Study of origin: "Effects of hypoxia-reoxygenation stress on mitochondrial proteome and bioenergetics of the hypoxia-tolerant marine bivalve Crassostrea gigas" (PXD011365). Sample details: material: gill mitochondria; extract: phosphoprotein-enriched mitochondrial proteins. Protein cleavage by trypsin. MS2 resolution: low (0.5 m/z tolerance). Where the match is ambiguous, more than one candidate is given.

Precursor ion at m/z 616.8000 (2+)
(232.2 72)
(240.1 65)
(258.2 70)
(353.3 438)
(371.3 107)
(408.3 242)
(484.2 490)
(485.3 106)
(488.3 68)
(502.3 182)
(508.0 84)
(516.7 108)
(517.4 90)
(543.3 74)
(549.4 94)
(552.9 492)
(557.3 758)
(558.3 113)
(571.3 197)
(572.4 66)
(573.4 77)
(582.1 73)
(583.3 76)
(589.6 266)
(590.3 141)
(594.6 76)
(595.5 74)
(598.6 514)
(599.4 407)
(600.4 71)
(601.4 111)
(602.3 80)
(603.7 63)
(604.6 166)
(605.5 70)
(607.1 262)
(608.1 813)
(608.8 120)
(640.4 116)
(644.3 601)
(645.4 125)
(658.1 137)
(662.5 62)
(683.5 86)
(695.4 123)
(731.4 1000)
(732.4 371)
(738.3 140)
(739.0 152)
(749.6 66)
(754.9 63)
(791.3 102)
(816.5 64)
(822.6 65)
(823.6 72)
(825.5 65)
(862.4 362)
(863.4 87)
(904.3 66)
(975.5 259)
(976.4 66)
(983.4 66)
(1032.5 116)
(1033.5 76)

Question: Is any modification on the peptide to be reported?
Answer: None.

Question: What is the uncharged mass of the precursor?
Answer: It is 1231.585 Da, since (m/z − 1.00728) × 2 gives that value.

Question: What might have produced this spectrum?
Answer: EQLMSSPDLGR
Assignment confidence: 0.99
Runners-up: nothing close

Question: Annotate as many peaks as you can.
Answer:
232.2	y2+
240.1	b2-H2O+
258.2	b2+
353.3	b3-H2O+
371.3	b3+
484.2	b4-H2O+
488.3	y9++
502.3	b4+
543.3	y10-H2O++
557.3	y5+
558.3	y5+ M+1
571.3	b5-H2O+
608.1	prec-H2O++
644.3	y6+
645.4	y6+ M+1
731.4	y7+
732.4	y7+ M+1
862.4	y8+
863.4	y8+ M+1
975.5	y9+
976.4	y9+ M+1
983.4	b9-H2O+